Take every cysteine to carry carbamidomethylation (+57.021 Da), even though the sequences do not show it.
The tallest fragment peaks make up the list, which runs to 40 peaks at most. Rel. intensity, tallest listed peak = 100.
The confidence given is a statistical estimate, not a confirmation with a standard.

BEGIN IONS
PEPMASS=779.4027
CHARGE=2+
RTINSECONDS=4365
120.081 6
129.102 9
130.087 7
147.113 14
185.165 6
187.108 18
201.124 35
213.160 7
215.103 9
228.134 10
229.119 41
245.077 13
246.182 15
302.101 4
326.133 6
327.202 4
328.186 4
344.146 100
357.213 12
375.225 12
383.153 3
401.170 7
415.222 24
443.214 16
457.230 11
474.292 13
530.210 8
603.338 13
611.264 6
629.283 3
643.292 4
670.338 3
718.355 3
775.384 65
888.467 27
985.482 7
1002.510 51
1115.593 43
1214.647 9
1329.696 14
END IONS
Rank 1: VEDVLNIGDEVEVK
ID confidence: confident
Other contenders: none found
Formula: C67H112N16O26
Calculated monoisotopic mass: 1556.7934 Da
Error: -1.6 ppm
Matched intensity: 95%
Backbone bonds with an ion: 12 of 13
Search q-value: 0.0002
Protein: Polyribonucleotide nucleotidyltransferase (pnp, Q18BI4)
Protein positions: 664-677
Organism: Clostridioides difficile
Order taken from the database: V1-E2
Identified fragments:
y1-H2O 129.102
y1-NH3 130.087
y1 147.113
internal VL-CO 185.165
internal DV-CO 187.108
a2 201.124
internal VL 213.160
internal DV 215.103
internal LN 228.134
b2 229.119
internal ED 245.077
y2 246.182
internal GDE 302.101
b3-H2O 326.133
internal VLN 327.202
internal DVL 328.186
b3 344.146
y3-H2O 357.213
y3 375.225
internal GDEV 401.170
a4 415.222
b4 443.214
internal EDVL 457.230
y4 474.292
y5 603.338
b6 670.338
y6 718.355
y7 775.384
y8 888.467
y9-NH3 985.482
y9 1002.510
y10 1115.593
y11 1214.647
y12 1329.696

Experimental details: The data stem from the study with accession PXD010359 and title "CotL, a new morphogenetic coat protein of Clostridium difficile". The sample analysed here came from Clostridioides difficile 630. The sample: strain: 630; material: spores; extract: total spore proteins, urea 8 M. The peptides result from digestion with trypsin. Spectra were acquired by HCD fragmentation; the instrument was Q Exactive HF.